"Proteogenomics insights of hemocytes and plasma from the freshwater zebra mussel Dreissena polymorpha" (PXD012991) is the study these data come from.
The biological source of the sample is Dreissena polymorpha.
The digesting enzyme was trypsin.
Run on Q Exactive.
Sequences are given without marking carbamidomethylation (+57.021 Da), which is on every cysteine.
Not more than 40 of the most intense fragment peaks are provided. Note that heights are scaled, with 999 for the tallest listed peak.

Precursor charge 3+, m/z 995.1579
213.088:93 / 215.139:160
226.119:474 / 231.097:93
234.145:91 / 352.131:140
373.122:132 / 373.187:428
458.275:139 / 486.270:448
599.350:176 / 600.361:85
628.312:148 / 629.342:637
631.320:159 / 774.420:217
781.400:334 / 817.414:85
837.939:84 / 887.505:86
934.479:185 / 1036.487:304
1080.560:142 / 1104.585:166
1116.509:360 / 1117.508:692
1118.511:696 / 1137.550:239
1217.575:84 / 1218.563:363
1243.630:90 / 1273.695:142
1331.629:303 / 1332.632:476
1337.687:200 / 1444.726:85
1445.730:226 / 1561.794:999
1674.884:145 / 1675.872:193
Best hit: MGYAGNTEPQFIIPSCIAVKETASVGDK [uncertain]
Peak labels:
1561.794 → y15
486.270 → int(PQFI)
373.187 → int(PQF)
781.400 → y15++
934.479 → y9
599.350 → int(PQFII)
1104.585 → y11
628.312 → int(PSCIAV)
1674.884 → y16
1080.560 → y20++
352.131 → b3
1243.630 → y23-H2O++
837.939 → y16++